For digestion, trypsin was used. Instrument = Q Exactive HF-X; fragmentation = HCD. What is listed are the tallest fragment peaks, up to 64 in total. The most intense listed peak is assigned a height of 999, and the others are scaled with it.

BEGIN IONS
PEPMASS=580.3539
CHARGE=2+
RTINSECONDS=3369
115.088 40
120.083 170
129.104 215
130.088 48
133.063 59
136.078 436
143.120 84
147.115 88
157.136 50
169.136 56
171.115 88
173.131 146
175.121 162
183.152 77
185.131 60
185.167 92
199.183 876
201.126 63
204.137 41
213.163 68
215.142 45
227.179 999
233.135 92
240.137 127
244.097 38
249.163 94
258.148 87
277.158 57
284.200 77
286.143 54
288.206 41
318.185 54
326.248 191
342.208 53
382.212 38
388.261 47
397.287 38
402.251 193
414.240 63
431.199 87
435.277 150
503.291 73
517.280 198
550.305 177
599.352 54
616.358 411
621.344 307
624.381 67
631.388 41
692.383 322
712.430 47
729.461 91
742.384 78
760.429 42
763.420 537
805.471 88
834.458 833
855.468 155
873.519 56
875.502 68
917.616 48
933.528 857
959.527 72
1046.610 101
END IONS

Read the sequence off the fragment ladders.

The 2+ precursor at m/z 580.3539 corresponds to a neutral mass of 1158.693 Da.

Series: y; read from: C-terminus; start: water plus a proton (19.018):
y1 175.121: +156.103 = R
y2 288.206: +113.085 = L/I
y3 402.251: +114.045 = N
y4 517.280: +115.029 = D
y6 763.420: +246.140 = a gap, perhaps F + V
y7 834.458: +71.038 = A
y8 933.528: +99.070 = V
y9 1046.610: +113.082 = L/I
Beyond the last y ion, up to the whole peptide (MH+): 113.09 = L/I

Here is the b series, read from the N-terminus and starting from a proton (1.007):
b2 227.179: +226.172 = a mass that would fit L/I + L/I
b3 326.248: +99.069 = V
b4 397.287: +71.039 = A

What the steps support is LLVA{246.140}DNLR; they leave the rest open. L stands for leucine or isoleucine, which have the same mass.

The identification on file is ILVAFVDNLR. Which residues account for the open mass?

FV accounts for the 246.140 gap (calc. 246.137).
Peptide mass: 1158.676 Da (calculated).

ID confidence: very high, 99%
Peak annotations: 120.083 is imm. F; 143.120 is VA-CO internal; 171.115 is VA internal; 175.121 is y1; 185.167 is LV-CO internal; 199.183 is a2; 213.163 is LV internal; 227.179 is b2; 284.200 is LVA internal; 288.206 is y2; 318.185 is VAF internal; 326.248 is b3; 382.212 is y6++; 397.287 is b4; 402.251 is y3; 517.280 is y4; 763.420 is y6; 834.458 is y7; 855.468 is b8-NH3; 933.528 is y8; 1046.610 is y9